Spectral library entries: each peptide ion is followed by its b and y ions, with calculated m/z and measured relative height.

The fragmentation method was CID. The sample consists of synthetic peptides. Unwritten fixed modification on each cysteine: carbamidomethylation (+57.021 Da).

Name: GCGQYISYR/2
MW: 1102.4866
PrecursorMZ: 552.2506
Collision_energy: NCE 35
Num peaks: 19
175.119 3 y1
218.059 18 b2
275.081 5 b3
338.182 15 y2
351.184 1 y5(2+)
403.139 16 b4
415.214 1 y6(2+)
425.214 100 y3
443.725 2 y7(2+)
523.740 11 y8(2+)
538.298 52 y4
566.203 17 b5
679.287 48 b6
701.362 64 y5
766.319 7 b7
829.420 12 y6
886.442 94 y7
929.382 6 b8
1046.472 1 y8

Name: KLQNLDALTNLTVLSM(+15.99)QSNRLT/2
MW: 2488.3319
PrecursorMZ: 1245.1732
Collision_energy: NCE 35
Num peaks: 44
370.245 1 b3
389.251 2 y3
484.288 3 b4
503.294 4 y4
590.326 12 y5
597.372 13 b5
633.330 1 y11(2+)
663.375 1 b12(2+)
712.399 64 b6
718.384 15 y6
769.451 4 b14(2+)
783.436 13 b7
797.417 1 y14(2+)
865.420 17 y7
886.485 3 b16(2+)
889.477 12 y16(2+)
896.520 35 b8
950.514 2 b17(2+)
952.452 75 y8
997.568 24 b9
1003.533 5 y18(2+)
1060.554 2 y19(2+)
1065.536 100 y9
1111.611 27 b10
1124.584 5 y20(2+)
1129.102 17 b20(2+)
1164.604 46 y10
1181.126 9 y21(2+)
1185.644 76 b21(2+)
1224.695 33 b11
1265.652 48 y11
1325.742 21 b12
1378.736 27 y12
1424.811 52 b13
1492.779 39 y13
1537.895 54 b14
1593.827 63 y14
1624.927 14 b15
1706.911 27 y15
1771.962 5 b16
1777.948 80 y16
1892.975 25 y17
1900.021 3 b17
1987.053 2 b18

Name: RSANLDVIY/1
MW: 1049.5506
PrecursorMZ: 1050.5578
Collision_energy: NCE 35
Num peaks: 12
315.178 1 b3
394.234 1 y3
429.220 3 b4
509.261 1 y4
542.305 6 b5
622.345 1 y5
657.331 100 b6
736.388 1 y6
756.400 13 b7
807.425 1 y7
869.484 24 b8
894.457 1 y8

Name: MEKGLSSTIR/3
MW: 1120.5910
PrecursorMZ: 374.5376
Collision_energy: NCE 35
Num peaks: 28
144.605 1 y2(2+)
175.119 8 y1
195.096 5 b3(2+)
195.129 5 y3(2+)
223.607 1 b4(2+)
238.645 10 y4(2+)
261.090 10 b2
280.149 10 b5(2+)
282.161 9 y5(2+)
288.203 19 y2
323.665 12 b6(2+)
367.181 2 b7(2+)
367.214 2 y7(2+)
389.185 34 b3
389.251 34 y3
417.705 2 b8(2+)
431.261 48 y8(2+)
446.207 2 b4
474.247 1 b9(2+)
476.283 39 y4
495.783 100 y9(2+)
559.291 19 b5
563.315 15 y5
646.323 8 b6
676.399 1 y6
733.355 5 b7
733.420 5 y7
834.403 1 b8

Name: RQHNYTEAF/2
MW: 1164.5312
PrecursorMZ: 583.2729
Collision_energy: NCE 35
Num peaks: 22
166.086 1 y1
237.123 3 y2
268.638 1 b4(2+)
285.167 2 b2
350.170 4 b5(2+)
366.166 1 y3
400.694 7 b6(2+)
422.226 6 b3
441.193 1 y7(2+)
465.215 56 b7(2+)
467.214 3 y4
500.733 100 b8(2+)
505.222 1 y8(2+)
536.269 5 b4
630.277 1 y5
699.332 12 b5
744.320 1 y6
800.380 6 b6
881.379 2 y7
929.422 7 b7
1000.460 2 b8
1009.437 1 y8

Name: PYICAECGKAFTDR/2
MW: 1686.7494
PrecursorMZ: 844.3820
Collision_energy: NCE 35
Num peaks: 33
261.123 21 b2
290.146 5 y2
374.207 13 b3
391.194 15 y3
477.727 1 y8(2+)
534.238 11 b4
538.262 38 y4
540.236 2 b9(2+)
577.767 9 y10(2+)
605.275 7 b5
609.299 63 y5
649.289 5 b11(2+)
657.782 40 y11(2+)
699.813 1 b12(2+)
714.324 100 y12(2+)
734.318 23 b6
737.394 11 y6
757.326 2 b13(2+)
794.416 40 y7
795.856 31 y13(2+)
894.348 9 b7
951.370 4 b8
954.446 64 y8
1079.465 24 b9
1083.489 50 y9
1150.502 16 b10
1154.526 51 y10
1297.570 20 b11
1314.557 58 y11
1398.618 3 b12
1427.641 12 y12
1513.645 30 b13
1590.704 1 y13

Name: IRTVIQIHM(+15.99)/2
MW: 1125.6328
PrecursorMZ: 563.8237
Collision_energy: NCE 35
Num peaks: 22
166.053 4 y1
270.192 3 b2
292.200 1 b5(2+)
303.112 30 y2
329.173 1 y5(2+)
356.229 4 b6(2+)
371.240 3 b3
412.771 3 b7(2+)
416.196 11 y3
429.231 1 y7(2+)
470.309 7 b4
481.301 100 b8(2+)
507.282 4 y8(2+)
544.255 8 y4
583.393 21 b5
657.339 5 y5
711.451 32 b6
756.407 1 y6
824.535 97 b7
857.455 6 y7
961.594 20 b8
1013.556 1 y8

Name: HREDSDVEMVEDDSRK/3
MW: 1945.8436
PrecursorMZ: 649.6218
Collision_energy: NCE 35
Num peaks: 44
212.109 1 b3(2+)
253.140 3 y4(2+)
294.167 3 b2
303.214 5 y2
310.654 3 y5(2+)
313.138 3 b5(2+)
370.652 41 b6(2+)
375.175 7 y6(2+)
390.246 33 y3
420.186 29 b7(2+)
423.210 5 b3
424.709 21 y7(2+)
484.707 100 b8(2+)
490.229 26 y8(2+)
505.273 20 y4
538.237 14 b4
550.227 65 b9(2+)
554.751 9 y9(2+)
599.761 40 b10(2+)
604.285 47 y10(2+)
620.300 38 y5
625.269 13 b5
664.283 18 b11(2+)
705.314 12 y12(2+)
721.796 14 b12(2+)
740.296 35 b6
749.342 90 y6
762.828 4 y13(2+)
779.310 22 b13(2+)
822.826 17 b14(2+)
827.349 12 y14(2+)
839.364 19 b7
848.411 47 y7
900.876 18 b15(2+)
905.400 2 y15(2+)
968.407 33 b8
979.451 20 y8
1099.447 18 b9
1108.494 5 y9
1198.516 5 b10
1207.562 1 y10
1327.558 1 b11
1409.621 1 y12
1442.585 1 b12

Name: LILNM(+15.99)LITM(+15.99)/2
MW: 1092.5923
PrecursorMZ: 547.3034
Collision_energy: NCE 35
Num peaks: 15
166.053 15 y1
227.175 8 b2
267.101 92 y2
340.259 7 b3
380.185 20 y3
454.302 4 b4
493.269 27 y4
601.338 23 b5
640.304 4 y5
714.422 25 b6
754.347 15 y6
827.506 100 b7
867.431 6 y7
928.554 39 b8
980.516 1 y8

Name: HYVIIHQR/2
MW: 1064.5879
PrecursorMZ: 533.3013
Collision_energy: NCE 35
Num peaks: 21
175.119 2 y1
257.145 1 b4(2+)
277.164 1 y4(2+)
301.130 57 b2
303.178 6 y2
313.687 1 b5(2+)
333.706 2 y5(2+)
382.216 19 b6(2+)
383.240 4 y6(2+)
400.198 14 b3
440.236 13 y3
446.245 1 b7(2+)
464.772 25 y7(2+)
513.282 12 b4
553.320 20 y4
626.366 7 b5
666.405 41 y5
763.425 4 b6
765.473 100 y6
891.484 3 b7
928.536 26 y7